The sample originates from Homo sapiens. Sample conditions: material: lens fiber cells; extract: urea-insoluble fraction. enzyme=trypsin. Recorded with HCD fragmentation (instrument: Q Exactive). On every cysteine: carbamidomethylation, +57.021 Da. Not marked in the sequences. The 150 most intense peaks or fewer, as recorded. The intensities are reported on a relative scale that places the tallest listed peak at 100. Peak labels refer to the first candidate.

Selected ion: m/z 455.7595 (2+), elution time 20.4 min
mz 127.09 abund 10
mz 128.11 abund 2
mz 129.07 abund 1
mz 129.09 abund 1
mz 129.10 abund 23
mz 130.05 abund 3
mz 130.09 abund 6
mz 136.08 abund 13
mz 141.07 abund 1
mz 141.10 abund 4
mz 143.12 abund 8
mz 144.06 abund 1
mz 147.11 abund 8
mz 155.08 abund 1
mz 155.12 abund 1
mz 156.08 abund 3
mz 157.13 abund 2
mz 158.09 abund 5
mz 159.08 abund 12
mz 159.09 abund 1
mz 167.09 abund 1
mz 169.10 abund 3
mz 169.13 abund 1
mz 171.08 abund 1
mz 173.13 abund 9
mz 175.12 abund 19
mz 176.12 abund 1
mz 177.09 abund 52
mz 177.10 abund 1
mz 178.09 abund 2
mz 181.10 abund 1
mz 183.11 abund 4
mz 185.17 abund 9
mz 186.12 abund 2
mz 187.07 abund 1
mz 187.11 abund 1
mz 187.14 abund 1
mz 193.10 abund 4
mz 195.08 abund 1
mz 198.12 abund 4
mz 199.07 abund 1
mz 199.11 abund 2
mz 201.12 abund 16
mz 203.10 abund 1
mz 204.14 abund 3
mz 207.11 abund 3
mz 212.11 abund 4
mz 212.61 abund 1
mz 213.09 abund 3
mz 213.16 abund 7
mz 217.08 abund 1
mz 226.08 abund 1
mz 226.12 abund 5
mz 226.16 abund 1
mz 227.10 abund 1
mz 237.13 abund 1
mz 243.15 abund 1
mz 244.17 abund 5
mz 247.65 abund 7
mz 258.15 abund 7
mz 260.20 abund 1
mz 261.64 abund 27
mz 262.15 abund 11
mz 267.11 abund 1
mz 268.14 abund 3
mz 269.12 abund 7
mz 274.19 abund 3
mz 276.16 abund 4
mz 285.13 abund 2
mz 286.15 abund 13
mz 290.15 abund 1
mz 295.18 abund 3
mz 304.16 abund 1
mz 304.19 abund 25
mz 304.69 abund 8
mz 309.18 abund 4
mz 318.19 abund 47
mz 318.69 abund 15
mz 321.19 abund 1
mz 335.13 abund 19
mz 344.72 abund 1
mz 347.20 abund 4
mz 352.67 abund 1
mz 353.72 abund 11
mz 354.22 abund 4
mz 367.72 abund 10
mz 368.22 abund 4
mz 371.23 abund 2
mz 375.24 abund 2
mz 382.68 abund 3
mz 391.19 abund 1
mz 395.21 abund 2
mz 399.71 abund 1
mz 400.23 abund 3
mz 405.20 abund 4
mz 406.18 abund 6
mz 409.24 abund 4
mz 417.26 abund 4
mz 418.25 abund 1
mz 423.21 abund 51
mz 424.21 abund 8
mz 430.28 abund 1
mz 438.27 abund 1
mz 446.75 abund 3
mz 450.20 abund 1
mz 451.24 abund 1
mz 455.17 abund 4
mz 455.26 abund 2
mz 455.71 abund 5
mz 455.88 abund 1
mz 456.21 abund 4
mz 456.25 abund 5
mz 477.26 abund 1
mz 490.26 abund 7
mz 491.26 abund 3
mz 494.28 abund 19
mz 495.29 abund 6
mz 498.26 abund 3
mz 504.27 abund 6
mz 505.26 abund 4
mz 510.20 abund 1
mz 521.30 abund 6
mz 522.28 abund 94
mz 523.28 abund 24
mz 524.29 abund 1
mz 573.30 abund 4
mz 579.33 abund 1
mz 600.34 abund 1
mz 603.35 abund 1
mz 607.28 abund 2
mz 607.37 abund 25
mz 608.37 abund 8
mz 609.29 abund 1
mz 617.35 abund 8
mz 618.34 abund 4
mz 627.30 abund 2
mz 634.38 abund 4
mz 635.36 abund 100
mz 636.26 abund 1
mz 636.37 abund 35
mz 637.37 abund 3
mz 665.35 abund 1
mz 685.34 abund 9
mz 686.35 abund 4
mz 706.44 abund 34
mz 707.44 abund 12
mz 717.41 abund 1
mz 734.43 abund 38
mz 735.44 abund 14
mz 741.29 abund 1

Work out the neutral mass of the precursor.
Applying (m/z − 1.00728) × 2 yields 909.504 Da.

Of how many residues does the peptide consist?
8 residues.

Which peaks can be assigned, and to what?
y2-H2O (159.08); int. VT-CO (173.13); y2 (177.09); y2 isotope (178.09); int. VT-H2O (183.11); int. VL-CO (185.17); int. VT (201.12); int. VL (213.16); int. HV (237.13); y3-H2O (258.15); b4++ (261.64); b2-H2O (268.14); b2-NH3 (269.12); y3 (276.16); b2 (286.15); b5-H2O++ (309.18); b5++ (318.19); b5++ isotope (318.69); b6++ (367.72); b6++ isotope (368.22); y4-H2O (371.23); a3 (395.21); b3-H2O (405.20); b3-NH3 (406.18); b7-H2O++ (409.24); b3 (423.21); b3 isotope (424.21); prec-H2O++ (446.75); a4 (494.28); a4 isotope (495.29); b4-H2O (504.27); b4-NH3 (505.26); b4 (522.28); b4 isotope (523.28); b4 2nd isotope (524.29); a5 (607.37); a5 isotope (608.37); b5-H2O (617.35); b5-NH3 (618.34); b5 (635.36); b5 isotope (636.37); b5 2nd isotope (637.37); a6 (706.44); a6 isotope (707.44); b6-NH3 (717.41); b6 (734.43); b6 isotope (735.44)

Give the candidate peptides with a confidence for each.
ERHVLVTG
Confidence: very strong